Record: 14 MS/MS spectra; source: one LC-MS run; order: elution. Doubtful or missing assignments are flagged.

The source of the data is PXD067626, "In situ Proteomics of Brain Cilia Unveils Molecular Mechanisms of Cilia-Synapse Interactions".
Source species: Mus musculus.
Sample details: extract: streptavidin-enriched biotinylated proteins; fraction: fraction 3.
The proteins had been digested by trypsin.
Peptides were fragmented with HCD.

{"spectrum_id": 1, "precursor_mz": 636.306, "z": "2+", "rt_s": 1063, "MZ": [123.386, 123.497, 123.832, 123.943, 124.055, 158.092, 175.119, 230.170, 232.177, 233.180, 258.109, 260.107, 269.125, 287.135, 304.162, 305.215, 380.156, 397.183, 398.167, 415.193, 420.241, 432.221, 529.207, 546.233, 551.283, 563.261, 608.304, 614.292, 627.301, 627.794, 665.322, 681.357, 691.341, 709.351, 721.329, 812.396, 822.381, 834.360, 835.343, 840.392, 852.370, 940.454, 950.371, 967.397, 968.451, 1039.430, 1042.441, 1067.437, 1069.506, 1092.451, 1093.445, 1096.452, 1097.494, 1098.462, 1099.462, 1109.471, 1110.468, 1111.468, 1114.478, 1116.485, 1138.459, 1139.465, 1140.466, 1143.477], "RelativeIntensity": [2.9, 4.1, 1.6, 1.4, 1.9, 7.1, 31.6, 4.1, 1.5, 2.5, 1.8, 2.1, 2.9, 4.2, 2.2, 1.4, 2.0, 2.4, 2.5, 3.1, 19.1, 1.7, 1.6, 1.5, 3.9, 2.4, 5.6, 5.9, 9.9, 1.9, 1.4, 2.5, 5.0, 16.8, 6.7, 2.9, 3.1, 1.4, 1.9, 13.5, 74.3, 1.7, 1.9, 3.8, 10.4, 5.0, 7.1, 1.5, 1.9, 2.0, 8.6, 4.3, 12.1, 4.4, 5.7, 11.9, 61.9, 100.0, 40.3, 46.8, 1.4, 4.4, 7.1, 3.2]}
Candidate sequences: {"(+304.21)-DMGTMQER": "99%"}
PTMs: a TMTpro tag on the N-terminus | Formula: C44[13C]7H87N13[15N]2O18S2
Ion assignments:
y7 852.370
y1 175.119
b1 420.241
b4 709.351
b5 840.392
b7 1097.494
b6 968.451
parent-H2O 2+ 627.301
y1-NH3 158.092
y6 721.329
b3 608.304
b4-H2O 691.341
y2-NH3 287.135
b2 551.283
b5-H2O 822.381
y3-NH3 415.193
a5 812.396
a4 681.357
y4 563.261
y2 304.162
y7-NH3 835.343
parent-NH3 2+ 627.794
y3 432.221
a6 940.454
y4-NH3 546.233
y7-H2O 834.360
cleaved tag 305.215

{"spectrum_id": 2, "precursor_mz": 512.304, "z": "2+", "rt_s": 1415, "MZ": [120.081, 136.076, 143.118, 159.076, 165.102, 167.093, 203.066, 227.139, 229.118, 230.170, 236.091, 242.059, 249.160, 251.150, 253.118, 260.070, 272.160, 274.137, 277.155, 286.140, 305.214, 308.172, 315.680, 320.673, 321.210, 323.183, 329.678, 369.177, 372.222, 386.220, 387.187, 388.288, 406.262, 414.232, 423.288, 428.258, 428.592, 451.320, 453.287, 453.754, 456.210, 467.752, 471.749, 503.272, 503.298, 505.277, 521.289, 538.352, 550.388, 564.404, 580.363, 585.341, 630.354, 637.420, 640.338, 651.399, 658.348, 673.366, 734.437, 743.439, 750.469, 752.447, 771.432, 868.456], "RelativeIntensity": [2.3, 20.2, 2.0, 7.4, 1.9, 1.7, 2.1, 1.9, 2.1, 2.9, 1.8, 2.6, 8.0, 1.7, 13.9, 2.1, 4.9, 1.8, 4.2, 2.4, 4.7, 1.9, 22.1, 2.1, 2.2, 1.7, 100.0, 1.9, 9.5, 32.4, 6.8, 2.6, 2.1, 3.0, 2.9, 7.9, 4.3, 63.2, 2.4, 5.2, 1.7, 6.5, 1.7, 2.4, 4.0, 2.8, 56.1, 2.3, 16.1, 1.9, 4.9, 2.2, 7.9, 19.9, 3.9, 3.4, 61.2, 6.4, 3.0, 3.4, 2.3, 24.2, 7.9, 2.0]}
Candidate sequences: {"TGLDSVK(+304.21)": "98%"}
PTMs: a TMTpro tag on K7 | Formula: C38[13C]7H79N9[15N]2O15
Ion assignments:
y1 451.320
y4 752.447
y3 637.420
y2 550.388
b2 159.076
b4 387.187
b3 272.160
cleaved tag 305.214
parent-H2O 2+ 503.298
y4-H2O 734.437
int(GLD) 286.140
b4-H2O 369.177
b5-H2O 456.210

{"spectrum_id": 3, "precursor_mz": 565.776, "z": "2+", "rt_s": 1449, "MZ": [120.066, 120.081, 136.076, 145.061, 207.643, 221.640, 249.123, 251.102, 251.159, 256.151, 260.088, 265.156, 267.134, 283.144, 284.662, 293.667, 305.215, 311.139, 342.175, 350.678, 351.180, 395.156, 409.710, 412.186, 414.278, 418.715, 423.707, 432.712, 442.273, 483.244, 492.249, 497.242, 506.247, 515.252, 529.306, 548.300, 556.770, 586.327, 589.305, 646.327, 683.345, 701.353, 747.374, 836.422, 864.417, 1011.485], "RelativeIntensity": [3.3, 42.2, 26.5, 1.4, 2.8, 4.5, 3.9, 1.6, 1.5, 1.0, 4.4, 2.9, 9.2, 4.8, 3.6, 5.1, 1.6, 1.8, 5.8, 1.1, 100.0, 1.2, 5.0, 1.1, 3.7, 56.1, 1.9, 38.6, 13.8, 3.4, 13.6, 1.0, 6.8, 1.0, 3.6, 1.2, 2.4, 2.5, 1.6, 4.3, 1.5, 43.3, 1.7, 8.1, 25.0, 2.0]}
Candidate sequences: {"(+304.21)-HSGDYFT": "99%"}
PTMs: a TMTpro tag on the N-terminus | Formula: C45[13C]7H72N10[15N]2O16
Ion assignments:
b4 2+ 351.180
b4 701.353
immonium F 120.081
b5 2+ 432.712
immonium Y 136.076
b5 864.417
b1 442.273
y2 267.134
a5 836.422
b6 2+ 506.247
b4-H2O 2+ 342.175
int(YF-CO) 283.144
int(SGD) 260.088
y2-H2O 249.123
a1 414.278
b2 529.306
y1 120.066
b3 586.327
parent-H2O 2+ 556.770
b6 1011.485
b5-H2O 2+ 423.707
int(YF) 311.139
cleaved tag 305.215
b4-H2O 683.345
int(SG) 145.061
y3-H2O 412.186
b6-H2O 2+ 497.242

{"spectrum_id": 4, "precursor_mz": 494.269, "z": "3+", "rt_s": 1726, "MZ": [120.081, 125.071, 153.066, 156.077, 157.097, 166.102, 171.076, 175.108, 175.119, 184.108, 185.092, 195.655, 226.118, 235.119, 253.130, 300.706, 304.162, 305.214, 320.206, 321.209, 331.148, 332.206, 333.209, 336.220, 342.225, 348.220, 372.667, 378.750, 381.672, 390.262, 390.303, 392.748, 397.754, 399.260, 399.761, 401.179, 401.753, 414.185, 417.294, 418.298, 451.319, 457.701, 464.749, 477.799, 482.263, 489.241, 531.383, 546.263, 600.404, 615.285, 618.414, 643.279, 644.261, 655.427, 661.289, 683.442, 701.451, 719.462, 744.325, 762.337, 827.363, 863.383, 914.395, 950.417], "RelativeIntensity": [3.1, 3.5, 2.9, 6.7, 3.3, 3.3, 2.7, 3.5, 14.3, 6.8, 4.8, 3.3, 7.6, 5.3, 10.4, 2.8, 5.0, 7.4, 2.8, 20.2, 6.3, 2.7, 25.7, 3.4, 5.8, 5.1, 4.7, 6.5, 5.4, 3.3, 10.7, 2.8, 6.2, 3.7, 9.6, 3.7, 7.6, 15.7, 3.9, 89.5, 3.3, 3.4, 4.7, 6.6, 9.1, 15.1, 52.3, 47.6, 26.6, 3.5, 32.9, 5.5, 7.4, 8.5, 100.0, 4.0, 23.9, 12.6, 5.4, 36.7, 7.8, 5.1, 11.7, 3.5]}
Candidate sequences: {"(+304.21)-IISTTN(+0.98)GGQER": "99%"}
PTMs: a TMTpro tag on the N-terminus and deamidation on N6 | Formula: C55[13C]7H106N16[15N]2O23
Ion assignments:
y6 661.289
b1 418.298
b2 531.383
y5 546.263
y7 762.337
b3 618.414
b3-H2O 600.404
b4-H2O 701.451
y4 489.241
y1 175.119
b4 719.462
a1 390.303
cleaved tag 305.214
y6-NH3 644.261
y6 2+ 331.148
y6-H2O 643.279
y7 2+ 381.672
y7-H2O 744.325
y8 863.383
y2 304.162
y7-H2O 2+ 372.667
y9 950.417

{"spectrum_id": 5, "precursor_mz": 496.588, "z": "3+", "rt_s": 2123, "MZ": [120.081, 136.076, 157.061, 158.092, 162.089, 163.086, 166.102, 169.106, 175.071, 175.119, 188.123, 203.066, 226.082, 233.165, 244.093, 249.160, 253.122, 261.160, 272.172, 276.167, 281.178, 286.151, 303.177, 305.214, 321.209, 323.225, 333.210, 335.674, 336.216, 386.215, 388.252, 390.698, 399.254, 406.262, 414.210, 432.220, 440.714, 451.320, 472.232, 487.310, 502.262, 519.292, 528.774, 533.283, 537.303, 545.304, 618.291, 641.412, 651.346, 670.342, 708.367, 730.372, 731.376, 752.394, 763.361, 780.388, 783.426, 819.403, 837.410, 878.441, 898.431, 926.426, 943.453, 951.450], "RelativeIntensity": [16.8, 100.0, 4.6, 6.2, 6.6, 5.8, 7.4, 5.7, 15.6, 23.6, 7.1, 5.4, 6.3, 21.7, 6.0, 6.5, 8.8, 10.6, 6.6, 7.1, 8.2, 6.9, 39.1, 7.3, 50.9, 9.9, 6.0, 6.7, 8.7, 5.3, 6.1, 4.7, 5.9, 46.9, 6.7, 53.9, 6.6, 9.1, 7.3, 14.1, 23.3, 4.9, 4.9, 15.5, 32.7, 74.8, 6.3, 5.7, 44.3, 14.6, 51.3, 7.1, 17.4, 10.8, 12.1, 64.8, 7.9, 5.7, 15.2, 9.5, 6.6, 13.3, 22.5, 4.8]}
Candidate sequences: {"(+304.21)-TMNEYIEQR": "99%"}
PTMs: a TMTpro tag on the N-terminus | Formula: C57[13C]7H103N15[15N]2O21S
Ion assignments:
immonium Y 136.076
y4 545.304
b4 780.388
y3 432.220
y5 708.367
b1 406.262
b3 651.346
y2 303.177
b2 537.303
y1 175.119
b5 943.453
y6 837.410
b5-NH3 926.426
b4-NH3 763.361
a4 752.394
cleaved tag 305.214
y2-NH3 286.151
y3-H2O 414.210
int(NE-H2O) 226.082
y1-NH3 158.092
int(NE) 244.093
y6-H2O 819.403
b2-H2O 519.292
y7 951.450

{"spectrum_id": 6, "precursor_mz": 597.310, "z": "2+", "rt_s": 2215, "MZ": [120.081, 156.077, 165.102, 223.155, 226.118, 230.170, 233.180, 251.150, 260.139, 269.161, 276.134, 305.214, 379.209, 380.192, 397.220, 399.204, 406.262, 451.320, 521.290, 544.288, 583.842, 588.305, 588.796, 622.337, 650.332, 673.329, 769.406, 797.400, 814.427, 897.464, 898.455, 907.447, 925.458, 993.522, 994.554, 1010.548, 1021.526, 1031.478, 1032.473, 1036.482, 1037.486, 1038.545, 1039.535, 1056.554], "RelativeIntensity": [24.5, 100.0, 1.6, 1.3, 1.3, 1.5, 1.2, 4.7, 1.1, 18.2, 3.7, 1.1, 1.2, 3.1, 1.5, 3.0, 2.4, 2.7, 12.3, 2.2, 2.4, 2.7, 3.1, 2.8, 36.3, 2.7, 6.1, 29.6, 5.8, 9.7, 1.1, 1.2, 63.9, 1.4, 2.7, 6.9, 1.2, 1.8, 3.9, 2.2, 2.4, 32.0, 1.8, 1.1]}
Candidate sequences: {"(+304.21)-TDEFQLH": "99%"}
PTMs: a TMTpro tag on the N-terminus | Formula: C47[13C]7H81N11[15N]2O17
Ion assignments:
y1 156.077
b5 925.458
b3 650.332
b6 1038.545
b4 797.400
immonium F 120.081
y2 269.161
b2 521.290
a5 897.464
a6 1010.548
a4 769.406
y2-H2O 251.150
int(FQ) 276.134
y3-NH3 380.192
parent-NH3 2+ 588.796
a3 622.337
y5 673.329
parent-H2O 2+ 588.305
b1 406.262
y4 544.288
y3 397.220
y3-H2O 379.209
b6-NH3 1021.526
b5-H2O 907.447
cleaved tag 305.214

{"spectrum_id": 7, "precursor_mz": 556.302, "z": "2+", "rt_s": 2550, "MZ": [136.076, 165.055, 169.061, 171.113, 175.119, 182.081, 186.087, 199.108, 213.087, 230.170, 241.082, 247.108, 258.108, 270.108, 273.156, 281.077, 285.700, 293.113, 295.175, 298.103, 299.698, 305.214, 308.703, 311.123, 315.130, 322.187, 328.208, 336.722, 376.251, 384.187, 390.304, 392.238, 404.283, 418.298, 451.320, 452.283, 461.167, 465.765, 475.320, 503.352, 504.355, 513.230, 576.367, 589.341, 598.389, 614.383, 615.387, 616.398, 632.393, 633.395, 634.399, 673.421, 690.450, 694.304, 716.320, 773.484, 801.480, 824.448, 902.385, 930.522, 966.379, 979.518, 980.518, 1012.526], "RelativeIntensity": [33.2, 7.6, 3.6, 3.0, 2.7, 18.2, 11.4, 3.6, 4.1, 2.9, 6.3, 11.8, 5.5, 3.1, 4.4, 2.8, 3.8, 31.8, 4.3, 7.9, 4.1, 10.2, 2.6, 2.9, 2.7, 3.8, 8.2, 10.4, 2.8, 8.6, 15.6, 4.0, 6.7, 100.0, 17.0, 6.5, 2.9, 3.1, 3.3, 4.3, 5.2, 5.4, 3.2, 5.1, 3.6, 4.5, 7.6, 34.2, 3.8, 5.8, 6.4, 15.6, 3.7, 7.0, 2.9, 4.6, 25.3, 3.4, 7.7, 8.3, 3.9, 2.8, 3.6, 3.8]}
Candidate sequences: {"(+304.21)-IPTGQEY": "95%"}
PTMs: a TMTpro tag on the N-terminus | Formula: C44[13C]7H79N9[15N]2O16
Ion assignments:
b1 418.298
b3 616.398
immonium Y 136.076
y2-H2O 293.113
b5 801.480
y1 182.081
a1 390.304
b4 673.421
int(GQ) 186.087
cleaved tag 305.214
int(PTGQ) 384.187
b6 930.522
y6 694.304
int(QE) 258.108
int(PTGQE) 513.230
a5 773.484
int(PT) 199.108
b3-H2O 598.389
int(PT-CO) 171.113
y2 311.123
int(GQE) 315.130

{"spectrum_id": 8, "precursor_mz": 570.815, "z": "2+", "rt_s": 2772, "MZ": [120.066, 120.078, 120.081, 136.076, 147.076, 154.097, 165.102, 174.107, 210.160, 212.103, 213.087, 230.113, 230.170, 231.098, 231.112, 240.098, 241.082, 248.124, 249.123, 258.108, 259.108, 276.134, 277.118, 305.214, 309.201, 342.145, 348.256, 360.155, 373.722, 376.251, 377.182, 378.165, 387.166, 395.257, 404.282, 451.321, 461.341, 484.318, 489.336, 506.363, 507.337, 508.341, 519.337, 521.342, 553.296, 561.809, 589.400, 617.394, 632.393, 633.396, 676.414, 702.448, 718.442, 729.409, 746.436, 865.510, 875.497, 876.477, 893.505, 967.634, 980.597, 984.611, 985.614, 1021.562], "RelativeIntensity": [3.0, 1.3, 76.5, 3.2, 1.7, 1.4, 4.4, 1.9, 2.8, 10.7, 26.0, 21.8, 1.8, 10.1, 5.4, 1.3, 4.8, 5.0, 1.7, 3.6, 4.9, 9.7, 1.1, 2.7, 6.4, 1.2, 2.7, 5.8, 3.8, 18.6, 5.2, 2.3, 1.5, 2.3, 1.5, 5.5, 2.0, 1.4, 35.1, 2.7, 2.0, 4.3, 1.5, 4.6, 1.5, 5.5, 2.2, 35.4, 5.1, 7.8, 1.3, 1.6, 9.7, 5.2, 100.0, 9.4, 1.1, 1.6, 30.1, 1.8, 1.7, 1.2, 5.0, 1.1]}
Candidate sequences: {"(+304.21)-AIEQFQT": "55%", "(+304.21)-AIQEFQT": "40%"}
Two adjacent residues could be the other way round.
Ion assignments for the first candidate:
b4 746.436
immonium F 120.081
b2 489.336
b5 893.505
y2-H2O 230.113
b1 376.251
y2-NH3 231.098
int(QF) 276.134
a4 718.442
a5 865.510
parent-H2O 2+ 561.809
b4-NH3 729.409
y3-H2O 377.182
y2 248.124
int(EQ) 258.108
y1 120.066
a1 348.256
cleaved tag 305.214
y3-NH3 378.165
a2 461.341
b5-NH3 876.477
int(EQ-H2O) 240.098
b5-H2O 875.497
b6 1021.562

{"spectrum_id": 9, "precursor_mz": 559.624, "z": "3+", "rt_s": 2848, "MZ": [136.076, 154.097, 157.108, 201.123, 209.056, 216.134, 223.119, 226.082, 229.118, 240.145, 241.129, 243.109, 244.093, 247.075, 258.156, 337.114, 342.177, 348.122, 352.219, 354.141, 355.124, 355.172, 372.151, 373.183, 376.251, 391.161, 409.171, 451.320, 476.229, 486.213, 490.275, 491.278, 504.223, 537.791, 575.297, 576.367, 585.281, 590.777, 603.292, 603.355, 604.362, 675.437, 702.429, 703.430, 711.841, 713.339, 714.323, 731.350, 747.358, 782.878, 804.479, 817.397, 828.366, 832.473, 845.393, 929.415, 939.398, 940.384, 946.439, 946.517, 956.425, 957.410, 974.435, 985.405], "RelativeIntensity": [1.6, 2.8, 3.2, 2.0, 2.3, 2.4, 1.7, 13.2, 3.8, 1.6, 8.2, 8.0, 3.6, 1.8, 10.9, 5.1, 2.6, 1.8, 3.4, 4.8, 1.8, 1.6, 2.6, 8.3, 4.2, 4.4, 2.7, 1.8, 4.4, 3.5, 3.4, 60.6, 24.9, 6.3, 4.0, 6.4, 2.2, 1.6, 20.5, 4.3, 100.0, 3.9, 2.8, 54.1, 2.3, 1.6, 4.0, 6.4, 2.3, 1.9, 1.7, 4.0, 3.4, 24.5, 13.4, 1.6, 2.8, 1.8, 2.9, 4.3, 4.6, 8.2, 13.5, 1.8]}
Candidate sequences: {"(+304.21)-ADIVENQVMDT(-18.01)R": "80%"}
Ion assignments:
b3 604.362
b2 491.278
b4 703.430
y4 504.223
b5 832.473
y5 603.292
y8 974.435
y7 845.393
int(EN-H2O) 226.082
y2 258.156
y3 373.183
y2-NH3 241.129
y8-NH3 957.410
int(NQ) 243.109
a3 576.367
y6 731.350
int(ENQ-H2O) 354.141
y8-H2O 956.425
b6 946.517
b1 376.251
y6-NH3 714.323
a4 675.437
int(DI) 229.118
int(EN) 244.093
y4-H2O 486.213
y7-NH3 828.366
y1-H2O 157.108
int(NQV) 342.177
int(ENQ) 372.151
y5-H2O 585.281
int(DI-CO) 201.123
int(MD) 247.075
a5 804.479
y2-H2O 240.145
y3-H2O 355.172
y6-H2O 713.339

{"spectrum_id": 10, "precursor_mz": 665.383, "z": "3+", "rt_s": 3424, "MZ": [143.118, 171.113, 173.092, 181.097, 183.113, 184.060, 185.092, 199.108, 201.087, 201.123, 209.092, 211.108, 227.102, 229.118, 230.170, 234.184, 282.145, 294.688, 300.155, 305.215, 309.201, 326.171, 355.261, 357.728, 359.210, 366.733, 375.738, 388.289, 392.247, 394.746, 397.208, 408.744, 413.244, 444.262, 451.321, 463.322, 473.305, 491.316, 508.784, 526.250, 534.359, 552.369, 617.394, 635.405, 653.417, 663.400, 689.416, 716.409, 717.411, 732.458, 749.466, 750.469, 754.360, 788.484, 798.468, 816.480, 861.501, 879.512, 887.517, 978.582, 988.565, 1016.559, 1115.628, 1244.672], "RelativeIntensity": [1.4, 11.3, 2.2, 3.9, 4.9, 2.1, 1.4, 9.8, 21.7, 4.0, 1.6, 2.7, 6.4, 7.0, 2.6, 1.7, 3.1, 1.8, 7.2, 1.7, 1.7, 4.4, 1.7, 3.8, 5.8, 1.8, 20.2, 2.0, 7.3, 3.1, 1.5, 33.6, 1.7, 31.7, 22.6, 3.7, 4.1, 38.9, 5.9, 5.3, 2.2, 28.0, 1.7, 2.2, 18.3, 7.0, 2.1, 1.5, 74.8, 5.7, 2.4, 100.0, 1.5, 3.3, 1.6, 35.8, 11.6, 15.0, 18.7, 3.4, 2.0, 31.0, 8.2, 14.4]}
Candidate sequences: {"(+304.21)-SVPEVAEVEPTTK(+304.21)": "99%"}
PTMs: a TMTpro tag on the N-terminus and a TMTpro tag on K13 | Formula: C76[13C]14H150N16[15N]4O29
Ion assignments:
y4 750.469
b4 717.411
b2 491.316
b5 816.480
b7 1016.559
y2 552.369
y1 451.321
int(AE) 201.087
y4 2+ 375.738
b6 887.517
y3 653.417
y5 879.512
b9 1244.672
y5-H2O 861.501
int(VA) 171.113
int(PT) 199.108
b8 1115.628
b1 392.247
int(EVA) 300.155
int(EV) 229.118
int(PE) 227.102
y4-H2O 732.458
int(PEVAE) 526.250
int(VPE) 326.171
b2-H2O 473.305
int(EV-CO) 201.123
int(PT-H2O) 181.097
a2 463.322
y6 978.582
a5 788.484
int(EVA-H2O) 282.145
int(EV-H2O) 211.108
y3-H2O 635.405
int(AE-CO) 173.092
y2-H2O 534.359
a4 689.416
a7 988.565
y4-H2O 2+ 366.733
cleaved tag 305.215
int(PE-H2O) 209.092
b5-H2O 798.468
int(PEVA) 397.208
int(VA-CO) 143.118

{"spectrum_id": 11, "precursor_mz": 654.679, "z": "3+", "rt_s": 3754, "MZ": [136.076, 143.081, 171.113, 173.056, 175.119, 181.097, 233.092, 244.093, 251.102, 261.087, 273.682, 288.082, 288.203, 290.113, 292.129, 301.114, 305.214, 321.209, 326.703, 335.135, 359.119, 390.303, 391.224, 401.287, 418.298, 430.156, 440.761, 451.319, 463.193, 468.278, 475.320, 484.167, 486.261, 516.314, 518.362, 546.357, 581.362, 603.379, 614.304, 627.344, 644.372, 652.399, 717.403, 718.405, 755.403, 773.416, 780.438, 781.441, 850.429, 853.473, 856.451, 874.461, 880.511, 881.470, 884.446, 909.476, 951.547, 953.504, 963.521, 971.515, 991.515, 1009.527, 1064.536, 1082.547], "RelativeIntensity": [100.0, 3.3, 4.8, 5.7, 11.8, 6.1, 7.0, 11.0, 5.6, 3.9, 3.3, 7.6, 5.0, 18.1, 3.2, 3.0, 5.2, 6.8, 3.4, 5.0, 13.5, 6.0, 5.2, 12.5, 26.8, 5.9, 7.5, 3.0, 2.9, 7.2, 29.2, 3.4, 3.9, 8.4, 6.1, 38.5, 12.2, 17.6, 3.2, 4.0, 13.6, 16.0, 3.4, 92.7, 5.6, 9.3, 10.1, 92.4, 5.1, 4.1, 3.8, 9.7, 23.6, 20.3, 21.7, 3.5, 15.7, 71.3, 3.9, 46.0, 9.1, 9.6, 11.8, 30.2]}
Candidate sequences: no confident match

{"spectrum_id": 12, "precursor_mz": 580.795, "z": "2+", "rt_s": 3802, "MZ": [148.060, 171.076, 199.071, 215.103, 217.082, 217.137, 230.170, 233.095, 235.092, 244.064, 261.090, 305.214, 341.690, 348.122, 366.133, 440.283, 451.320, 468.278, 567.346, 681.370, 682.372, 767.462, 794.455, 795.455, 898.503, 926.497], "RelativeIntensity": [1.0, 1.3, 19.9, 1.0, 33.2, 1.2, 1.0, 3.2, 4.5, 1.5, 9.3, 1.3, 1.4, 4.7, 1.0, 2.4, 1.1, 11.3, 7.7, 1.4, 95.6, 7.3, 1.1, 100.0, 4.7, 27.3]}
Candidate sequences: {"(+304.21)-YVDLMES": "98%"}
PTMs: a TMTpro tag on the N-terminus | Formula: C45[13C]7H82N8[15N]2O17S
Ion assignments:
b4 795.455
b3 682.372
y2-H2O 217.082
b5 926.497
b1 468.278
int(ME) 261.090
b2 567.346
a4 767.462
y3-H2O 348.122
a5 898.503
y2 235.092
int(ME-CO) 233.095
a1 440.283
cleaved tag 305.214
int(VD) 215.103
y3 366.133

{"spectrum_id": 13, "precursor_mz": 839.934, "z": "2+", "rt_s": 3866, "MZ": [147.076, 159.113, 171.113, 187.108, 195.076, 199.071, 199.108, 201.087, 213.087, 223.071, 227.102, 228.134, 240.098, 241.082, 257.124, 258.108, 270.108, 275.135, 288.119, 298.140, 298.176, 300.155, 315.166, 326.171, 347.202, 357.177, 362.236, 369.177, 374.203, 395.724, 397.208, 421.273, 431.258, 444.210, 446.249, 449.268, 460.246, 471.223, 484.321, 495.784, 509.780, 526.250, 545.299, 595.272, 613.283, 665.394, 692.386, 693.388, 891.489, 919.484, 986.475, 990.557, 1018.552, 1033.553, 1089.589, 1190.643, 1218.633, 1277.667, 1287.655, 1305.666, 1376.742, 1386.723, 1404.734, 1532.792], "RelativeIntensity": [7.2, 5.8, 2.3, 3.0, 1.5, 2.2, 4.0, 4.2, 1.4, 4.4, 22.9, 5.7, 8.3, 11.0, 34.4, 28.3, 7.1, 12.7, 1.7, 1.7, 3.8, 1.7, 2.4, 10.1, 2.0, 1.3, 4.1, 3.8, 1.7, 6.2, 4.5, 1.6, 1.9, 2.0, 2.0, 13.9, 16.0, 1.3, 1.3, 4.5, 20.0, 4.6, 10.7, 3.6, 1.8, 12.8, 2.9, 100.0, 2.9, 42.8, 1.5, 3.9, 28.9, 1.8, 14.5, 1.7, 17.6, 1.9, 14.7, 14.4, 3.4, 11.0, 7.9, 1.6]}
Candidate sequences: {"(+304.21)-GSPFPEVAESVQQ": "99%"}
PTMs: a TMTpro tag on the N-terminus | Formula: C68[13C]7H116N16[15N]2O25
Ion assignments:
b4 693.388
b6 919.484
y2-H2O 257.124
b7 1018.552
y2-NH3 258.108
int(PE) 227.102
b9 1218.633
b10-H2O 1287.655
b8 1089.589
b10 1305.666
b2 449.268
a4 665.394
y2 275.135
b11-H2O 1386.723
int(PEV) 326.171
b11 1404.734
y1 147.076
int(AES-H2O) 270.108
int(SV-CO) 159.113
int(VQ) 228.134
int(PEVAE) 526.250
int(PEVA) 397.208
int(AE) 201.087
b1 362.236
int(PE-CO) 199.108
a7 990.557
a11 1376.742
int(SV) 187.108
a6 891.489
int(SVQ) 315.166
int(VA) 171.113
y4-NH3 444.210
b2-H2O 431.258
a10 1277.667
int(PEVAES) 613.283
int(AES) 288.119
y3 374.203
a9 1190.643
int(EVA) 300.155
a2 421.273
b12 1532.792
y9 986.475
y3-NH3 357.177
int(PFPE) 471.223

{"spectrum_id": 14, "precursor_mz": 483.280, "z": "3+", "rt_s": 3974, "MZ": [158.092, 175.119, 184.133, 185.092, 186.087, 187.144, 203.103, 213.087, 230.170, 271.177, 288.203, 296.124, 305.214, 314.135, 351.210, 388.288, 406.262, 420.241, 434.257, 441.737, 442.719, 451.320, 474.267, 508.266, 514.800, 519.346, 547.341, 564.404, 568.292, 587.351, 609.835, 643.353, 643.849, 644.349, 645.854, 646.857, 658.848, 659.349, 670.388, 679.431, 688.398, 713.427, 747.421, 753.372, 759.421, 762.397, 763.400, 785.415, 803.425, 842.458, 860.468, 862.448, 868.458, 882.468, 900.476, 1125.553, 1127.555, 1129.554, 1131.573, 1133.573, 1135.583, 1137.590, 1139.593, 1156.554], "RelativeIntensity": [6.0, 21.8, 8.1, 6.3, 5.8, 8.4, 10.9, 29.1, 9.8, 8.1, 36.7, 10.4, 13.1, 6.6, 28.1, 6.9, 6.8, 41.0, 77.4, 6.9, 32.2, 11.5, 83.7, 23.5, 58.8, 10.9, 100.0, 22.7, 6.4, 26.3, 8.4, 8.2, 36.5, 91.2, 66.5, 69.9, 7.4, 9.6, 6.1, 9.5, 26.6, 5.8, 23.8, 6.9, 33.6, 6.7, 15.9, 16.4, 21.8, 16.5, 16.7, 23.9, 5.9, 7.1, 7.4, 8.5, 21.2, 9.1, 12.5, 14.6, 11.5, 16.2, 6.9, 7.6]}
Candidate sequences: {"(+304.21)-ELPDTLGELR at M+1": "90%"}
PTMs: a TMTpro tag on the N-terminus | Formula: C57[13C]7H108N14[15N]2O21
Ion assignments:
b2 547.341
y4 474.267
b1 434.257
y2 288.203
b4 759.421
y6 688.398
y5 587.351
y1 175.119
y7 803.425
b5 860.468
b5-H2O 842.458
y7-H2O 785.415
cleaved tag 305.214
a2 519.346
int(PDT-H2O) 296.124
y2-NH3 271.177
y8 900.476
y8-H2O 882.468
y8-H2O 2+ 441.737
a1 406.262
int(PDT) 314.135
y6-H2O 670.388
y1-NH3 158.092